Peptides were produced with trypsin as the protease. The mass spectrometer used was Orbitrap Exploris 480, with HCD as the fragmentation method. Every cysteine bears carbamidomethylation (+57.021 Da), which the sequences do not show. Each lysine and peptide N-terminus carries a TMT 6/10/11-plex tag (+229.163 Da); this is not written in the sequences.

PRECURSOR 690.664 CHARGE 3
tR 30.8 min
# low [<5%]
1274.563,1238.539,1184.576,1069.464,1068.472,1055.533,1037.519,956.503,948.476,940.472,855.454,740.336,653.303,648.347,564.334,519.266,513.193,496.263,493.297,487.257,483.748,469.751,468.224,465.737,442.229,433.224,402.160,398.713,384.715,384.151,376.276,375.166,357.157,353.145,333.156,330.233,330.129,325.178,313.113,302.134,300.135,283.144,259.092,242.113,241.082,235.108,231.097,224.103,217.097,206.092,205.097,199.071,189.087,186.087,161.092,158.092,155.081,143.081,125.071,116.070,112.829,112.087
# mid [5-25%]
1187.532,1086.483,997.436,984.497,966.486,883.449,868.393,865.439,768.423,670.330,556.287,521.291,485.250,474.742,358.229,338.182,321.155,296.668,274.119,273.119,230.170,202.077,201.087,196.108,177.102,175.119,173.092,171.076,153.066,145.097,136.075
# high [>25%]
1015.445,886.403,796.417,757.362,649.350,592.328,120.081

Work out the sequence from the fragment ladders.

A precursor at m/z 690.664 with charge 3+ means a neutral mass of 2068.970 Da.

y ladder, read from the C-terminal end, beginning with water plus a proton (19.018):
y1 175.119: +156.101 = R
y2 338.182: +163.063 = Y
y3 485.250: +147.068 = F
y4 556.287: +71.037 = A
y5 670.330: +114.043 = N
y6 757.362: +87.032 = S
y7 886.403: +129.041 = E
y8 1015.445: +129.042 = E
y9 1086.483: +71.038 = A
y10 1187.532: +101.049 = T
y11 1274.563: +87.031 = S
Subtracting the last y ion from MH+: 795.41 = a gap that this step does not resolve

From the N-terminus, the b series, with one proton (1.007) as its origin:
b1 358.229: +357.222 = Q with the terminal +229.16
b2 521.291: +163.062 = Y
b3 592.328: +71.037 = A
b4 649.350: +57.022 = G
b5 796.417: +147.067 = F
b6 883.449: +87.032 = S
b7 984.497: +101.048 = T
b8 1055.533: +71.036 = A
b9 1184.576: +129.043 = E

The peptide matched here is QYAGFSTAEESNAFYR; its mass is calculated as 2068.969 Da.

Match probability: 99%
Fragment annotation: 120.081 -> imm. F | 649.350 -> b4 | 757.362 -> y6 | 796.417 -> b5 | 1015.445 -> y8 | 592.328 -> b3 | 886.403 -> y7 | 521.291 -> b2 | 175.119 -> y1 | 358.229 -> b1 | 768.423 -> a5 | 865.439 -> b6-H2O | 1086.483 -> y9 | 883.449 -> b6 | 670.330 -> y5 | 338.182 -> y2 | 485.250 -> y3 | 966.486 -> b7-H2O | 556.287 -> y4 | 171.076 -> internal ST-H2O | 173.092 -> internal TA | 201.087 -> internal AE | 997.436 -> y8-H2O | 136.075 -> imm. Y | 145.097 -> internal TA-CO | 321.155 -> y2-NH3 | 984.497 -> b7 | 177.102 -> internal GF-CO | 230.170 -> intact tag | 273.119 -> internal SNA | 868.393 -> y7-H2O | 1187.532 -> y10 | 259.092 -> internal EE | 158.092 -> y1-NH3 | 1055.533 -> b8 | 241.082 -> internal EE-H2O | 330.233 -> a1 | 493.297 -> a2 | 564.334 -> a3 | 468.224 -> y3-NH3 | 1274.563 -> y11 | 653.303 -> y5-NH3 | 855.454 -> a6 | 161.092 -> internal ST-CO | 740.336 -> y6-NH3 | 155.081 -> internal TA-H2O | 1184.576 -> b9 | 1069.464 -> y9-NH3 | 205.097 -> internal GF | 1068.472 -> y9-H2O | 235.108 -> internal YA | 231.097 -> internal EE-CO | 956.503 -> a7 | 1037.519 -> b8-H2O | 330.129 -> internal AEE | 302.134 -> internal TAE | 186.087 -> internal NA | 402.160 -> internal ESNA | 333.156 -> internal NAF | 112.087 -> imm. R-NH3 | 189.087 -> internal ST